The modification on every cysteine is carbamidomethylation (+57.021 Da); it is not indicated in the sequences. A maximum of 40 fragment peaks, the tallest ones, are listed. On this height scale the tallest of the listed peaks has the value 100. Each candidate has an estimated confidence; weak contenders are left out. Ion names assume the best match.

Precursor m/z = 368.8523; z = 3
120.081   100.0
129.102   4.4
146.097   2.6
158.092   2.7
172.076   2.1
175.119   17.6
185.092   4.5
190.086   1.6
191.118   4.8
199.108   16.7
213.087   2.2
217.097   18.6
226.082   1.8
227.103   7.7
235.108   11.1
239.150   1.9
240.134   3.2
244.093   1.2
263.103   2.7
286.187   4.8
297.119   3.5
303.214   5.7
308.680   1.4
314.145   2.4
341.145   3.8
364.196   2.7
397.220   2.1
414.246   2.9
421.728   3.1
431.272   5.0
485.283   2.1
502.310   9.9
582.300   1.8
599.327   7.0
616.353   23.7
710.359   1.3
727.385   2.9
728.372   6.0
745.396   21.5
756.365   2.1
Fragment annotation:
120.08,F immonium
158.09,y1-NH3
175.12,y1
185.09,internal DP-CO
199.11,internal PE-CO
213.09,internal DP
226.08,internal EN-H2O
227.10,internal PE
235.11,a2
244.09,internal EN
263.10,b2
286.19,y2-NH3
303.21,y2
308.68,y5 2+
314.15,internal NAQ
341.15,internal PEN
364.20,y6-H2O 2+
414.25,y3-NH3
421.73,y7 2+
431.27,y3
485.28,y4-NH3
502.31,y4
599.33,y5-NH3
616.35,y5
727.39,y6-H2O
728.37,y6-NH3
745.40,y6
Likeliest peptide: FDPENAQKR
Confidence in the match: 0.99
PTMs: none
Theoretical neutral mass: 1103.5360 Da
Backbone bonds with an ion: 7 of 8
Observed mass: 1103.535 Da
Stretches of unproven order: F1-D2

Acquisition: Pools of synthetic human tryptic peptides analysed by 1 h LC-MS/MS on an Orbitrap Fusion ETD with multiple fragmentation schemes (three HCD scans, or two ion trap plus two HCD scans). Recorded for this sample: run type: standard. How were the ions fragmented? By HCD. Material: synthetic peptides.